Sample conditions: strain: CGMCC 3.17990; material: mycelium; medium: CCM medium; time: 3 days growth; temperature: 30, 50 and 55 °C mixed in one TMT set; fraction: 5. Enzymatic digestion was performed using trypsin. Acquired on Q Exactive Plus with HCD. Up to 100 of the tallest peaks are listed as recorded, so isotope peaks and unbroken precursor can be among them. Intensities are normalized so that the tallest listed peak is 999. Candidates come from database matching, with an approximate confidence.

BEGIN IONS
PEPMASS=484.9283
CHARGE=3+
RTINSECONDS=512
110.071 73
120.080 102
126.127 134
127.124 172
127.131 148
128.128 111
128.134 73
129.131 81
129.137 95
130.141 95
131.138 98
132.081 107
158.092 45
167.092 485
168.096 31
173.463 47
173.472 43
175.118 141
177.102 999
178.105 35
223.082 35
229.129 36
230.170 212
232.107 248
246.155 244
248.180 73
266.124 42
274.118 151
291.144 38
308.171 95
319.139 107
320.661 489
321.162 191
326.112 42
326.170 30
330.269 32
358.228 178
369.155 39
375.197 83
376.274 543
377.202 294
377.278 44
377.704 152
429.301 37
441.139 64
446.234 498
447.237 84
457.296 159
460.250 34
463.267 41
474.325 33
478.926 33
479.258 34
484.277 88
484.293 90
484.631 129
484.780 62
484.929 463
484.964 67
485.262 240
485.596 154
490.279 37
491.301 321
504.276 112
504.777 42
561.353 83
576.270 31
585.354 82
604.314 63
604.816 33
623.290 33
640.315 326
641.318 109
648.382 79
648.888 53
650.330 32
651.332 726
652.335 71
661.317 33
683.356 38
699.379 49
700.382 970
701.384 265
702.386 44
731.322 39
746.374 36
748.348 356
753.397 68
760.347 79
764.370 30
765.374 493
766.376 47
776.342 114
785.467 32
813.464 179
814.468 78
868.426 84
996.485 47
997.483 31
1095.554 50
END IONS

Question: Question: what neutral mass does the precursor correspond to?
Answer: Evaluating 3 × (m/z − 1.00728) gives 1451.763 Da.

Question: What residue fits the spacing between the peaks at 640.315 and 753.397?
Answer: A gap of 113.082 fits leucine or isoleucine (L/I), residue mass 113.084.

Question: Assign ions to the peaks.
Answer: y1 (175.12), y2 (246.16), y3 (375.20), y4 (446.23), y5 (640.32), y5++ (320.66), y6 (753.40), y6++ (377.20), y7 (868.43), y8 (996.49), y9 (1095.55), b1 (358.23), b2 (457.30), b3 (585.35), b4 (700.38), b5 (813.46), b6++ (504.28), b8++ (604.31), y1-NH3 (158.09), y2-NH3 (229.13), y5-NH3 (623.29), b4-NH3 (683.36), a2 (429.30), a5 (785.47), parent-H2O+++ (478.93), parent-NH3+++ (479.26), parent+++ (484.93), H immonium (110.07), whole tag (230.17), tag reporter (126.13), tag reporter (127.12), tag reporter (127.13), tag reporter (128.13), tag reporter (128.13), tag reporter (129.13), tag reporter (129.14), tag reporter (130.14), tag reporter (131.14), y5++ iso1 (321.16), y6++ iso1 (377.70), y4 iso1 (447.24), parent+++ iso1 (485.26), parent+++ iso2 (485.60), b6++ iso1 (504.78), b8++ iso1 (604.82), y5 iso1 (641.32), b4 iso1 (701.38), b4 iso2 (702.39), b5 iso1 (814.47), y8 iso1 (997.48)

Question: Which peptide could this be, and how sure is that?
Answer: [TMT6plex]-QVQDIH[Carbamidomethyl]AEAR, 90%